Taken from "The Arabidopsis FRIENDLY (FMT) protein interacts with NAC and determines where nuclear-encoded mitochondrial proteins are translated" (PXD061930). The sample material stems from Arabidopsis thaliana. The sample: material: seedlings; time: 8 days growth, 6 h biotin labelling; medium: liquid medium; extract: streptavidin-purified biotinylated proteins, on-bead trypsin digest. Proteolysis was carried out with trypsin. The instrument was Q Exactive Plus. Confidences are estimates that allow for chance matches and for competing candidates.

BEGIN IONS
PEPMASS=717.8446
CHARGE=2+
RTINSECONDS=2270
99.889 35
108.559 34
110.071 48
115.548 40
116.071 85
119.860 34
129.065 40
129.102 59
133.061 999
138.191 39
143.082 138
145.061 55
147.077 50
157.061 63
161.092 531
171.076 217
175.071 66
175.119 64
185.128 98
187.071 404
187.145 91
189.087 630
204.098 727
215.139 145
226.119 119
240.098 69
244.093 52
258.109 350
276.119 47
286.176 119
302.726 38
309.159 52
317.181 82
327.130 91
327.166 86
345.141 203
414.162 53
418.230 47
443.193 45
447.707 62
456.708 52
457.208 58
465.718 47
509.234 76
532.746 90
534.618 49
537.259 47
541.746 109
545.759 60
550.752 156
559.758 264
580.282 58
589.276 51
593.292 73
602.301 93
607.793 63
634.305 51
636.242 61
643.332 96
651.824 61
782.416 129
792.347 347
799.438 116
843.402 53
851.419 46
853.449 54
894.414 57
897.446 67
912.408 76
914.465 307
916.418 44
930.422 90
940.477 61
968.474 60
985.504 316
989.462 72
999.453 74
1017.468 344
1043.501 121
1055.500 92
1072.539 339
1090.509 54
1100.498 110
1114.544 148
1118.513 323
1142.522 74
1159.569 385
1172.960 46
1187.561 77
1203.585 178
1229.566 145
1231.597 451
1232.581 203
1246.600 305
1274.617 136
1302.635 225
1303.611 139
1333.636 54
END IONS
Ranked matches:
1. TSSSSADRPQTLAN, very high
Modifications: none
Chemical formula: C56H95N19O25
Precursor error: -0.0 ppm
Intensity explained: 74%
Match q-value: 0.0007
Precursor neutral mass: 1433.675 Da
Annotated peaks: 133.06 is y1; 204.10 is y2; 317.18 is y3; 418.23 is y4; 643.33 is y6; 799.44 is y7; 914.47 is y8; 985.50 is y9; 1072.54 is y10; 1159.57 is y11; 580.28 is y11++; 1246.60 is y12; 1333.64 is y13; 189.09 is b2; 276.12 is b3; 636.24 is b7; 792.35 is b8; 1017.47 is b10; 509.23 is b10++; 1118.51 is b11; 559.76 is b11++; 1231.60 is b12; 1302.64 is b13; 651.82 is b13++; 187.07 is y2-NH3; 782.42 is y7-NH3; 897.45 is y8-NH3; 968.47 is y9-NH3; 1055.50 is y10-NH3; 1229.57 is y12-NH3; 171.08 is b2-H2O; 258.11 is b3-H2O; 345.14 is b4-H2O; 999.45 is b10-H2O; 1100.50 is b11-H2O; 550.75 is b11-H2O++; 607.79 is b12-NH3++; 161.09 is a2; 989.46 is a10; 1090.51 is a11; 147.08 is SS-CO internal; 157.06 is SS-H2O internal; 175.07 is SS internal; 185.13 is LA internal; 187.15 is TL-CO internal; 215.14 is TL internal; 226.12 is PQ internal; 286.18 is TLA internal; 327.17 is PQT internal